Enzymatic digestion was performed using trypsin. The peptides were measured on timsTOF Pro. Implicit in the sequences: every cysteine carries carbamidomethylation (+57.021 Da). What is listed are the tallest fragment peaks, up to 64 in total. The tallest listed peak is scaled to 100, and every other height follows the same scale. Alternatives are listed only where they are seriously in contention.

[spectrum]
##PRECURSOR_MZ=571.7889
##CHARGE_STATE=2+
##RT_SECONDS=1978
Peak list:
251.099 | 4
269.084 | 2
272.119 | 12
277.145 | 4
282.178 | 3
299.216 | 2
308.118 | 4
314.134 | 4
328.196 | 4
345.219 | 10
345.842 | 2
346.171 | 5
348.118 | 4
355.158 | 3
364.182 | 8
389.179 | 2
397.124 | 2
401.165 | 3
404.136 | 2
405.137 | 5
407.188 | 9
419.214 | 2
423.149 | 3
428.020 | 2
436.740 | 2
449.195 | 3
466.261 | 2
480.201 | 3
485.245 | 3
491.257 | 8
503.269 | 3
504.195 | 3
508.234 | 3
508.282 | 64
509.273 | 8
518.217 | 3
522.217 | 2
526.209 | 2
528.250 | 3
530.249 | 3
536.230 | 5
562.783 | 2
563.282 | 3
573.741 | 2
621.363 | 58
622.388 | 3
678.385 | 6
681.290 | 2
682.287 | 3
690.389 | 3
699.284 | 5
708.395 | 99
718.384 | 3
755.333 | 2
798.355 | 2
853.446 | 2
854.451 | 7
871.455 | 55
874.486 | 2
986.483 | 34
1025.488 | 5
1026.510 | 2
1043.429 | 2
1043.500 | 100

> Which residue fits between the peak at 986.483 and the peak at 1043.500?
The interval measures 57.017 and matches glycine (G), residue mass 57.021.

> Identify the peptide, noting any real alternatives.
VGDYSLYIGR
Certainty: firm

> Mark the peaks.
y3 at 345.219 | y4 at 508.282 | y5 at 621.363 | y6 at 708.395 | y7 at 871.455 | y8 at 986.483 | y9 at 1043.500 | b3 at 272.119 | b5 at 522.217 | b7 at 798.355 | y3-NH3 at 328.196 | y4-NH3 at 491.257 | y6-H2O at 690.389 | y7-H2O at 853.446 | y9-H2O at 1025.488 | prec-H2O^2 at 562.783 | int YS at 251.099 | int YSL-H2O at 346.171 | int YSL at 364.182 | prec-H2O^2 iso1 at 563.282

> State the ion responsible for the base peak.
The m/z 1043.500 peak is y9, meaning the last 9 residues (GDYSLYIGR), charge 1+.

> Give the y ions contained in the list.
y3, y4, y5, y6, y7, y8 and y9.

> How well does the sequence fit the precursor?
The theoretical value, m/z 571.7957, yields a relative error of -11.8 ppm.

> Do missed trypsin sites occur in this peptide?
No site was missed.